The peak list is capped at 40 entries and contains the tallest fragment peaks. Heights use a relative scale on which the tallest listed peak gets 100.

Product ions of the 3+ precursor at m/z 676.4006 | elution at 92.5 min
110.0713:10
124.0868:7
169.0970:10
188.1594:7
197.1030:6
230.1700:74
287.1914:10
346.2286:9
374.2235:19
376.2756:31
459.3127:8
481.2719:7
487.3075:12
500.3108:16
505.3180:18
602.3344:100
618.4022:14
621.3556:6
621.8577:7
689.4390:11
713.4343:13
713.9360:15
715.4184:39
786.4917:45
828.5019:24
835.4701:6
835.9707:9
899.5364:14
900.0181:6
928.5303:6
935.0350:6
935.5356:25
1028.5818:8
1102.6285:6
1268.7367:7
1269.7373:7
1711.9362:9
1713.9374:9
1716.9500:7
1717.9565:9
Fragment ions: 376.2756 [y1 +K[TMT6plex]], 505.3180 [y2 +E], 618.4022 [y3 +L], 689.4390 [y4 +A], 786.4917 [y5 +P], 500.3108 [y7^2+ +GR], 713.4343 [y11^2+], 287.1914 [b1 +[TMT6plex]-G], 374.2235 [b2 +S], 487.3075 [b3 +I], 602.3344 [b4 +D], 715.4184 [b5 +I], 828.5019 [b6 +L], 899.5364 [b7 +A], 1028.5818 [b8 +E], 621.3556 [b10^2+ +GR], 346.2286 [a2], 459.3127 [a3], 169.0970 [internal PA], 230.1700 [tag ion], 621.8577 [b10^2+ iso1], 713.9360 [y11^2+ iso1]
Top hit: [TMT6plex]-GSIDILAEGRPALEK[TMT6plex], 0.99
Modified residues: a TMT 6/10/11-plex tag on the N-terminus and a TMT 6/10/11-plex tag on K15; Calculated monoisotopic mass: 2026.1828 Da; Intensity explained: 77%; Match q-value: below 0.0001; Protein match: Phosphoribosylformylglycinamidine synthase (Pfas, Q5SUR0); Protein positions: 172-186; Organism: Mus musculus

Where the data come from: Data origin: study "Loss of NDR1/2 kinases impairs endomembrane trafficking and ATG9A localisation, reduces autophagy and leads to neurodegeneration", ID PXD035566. The sample derives from Mus musculus. Sample details: strain: C57BL/6J background; material: hippocampus; time: postnatal day 20; extract: total proteome (phospho-enrichment flow-through), high-pH reversed-phase fraction; tmt mix: 5 control and 5 Ndr1/2 double knockout hippocampi; fraction: high-pH fraction 4. The proteins were cleaved with trypsin. Fragmentation: HCD; instrument: Orbitrap Eclipse.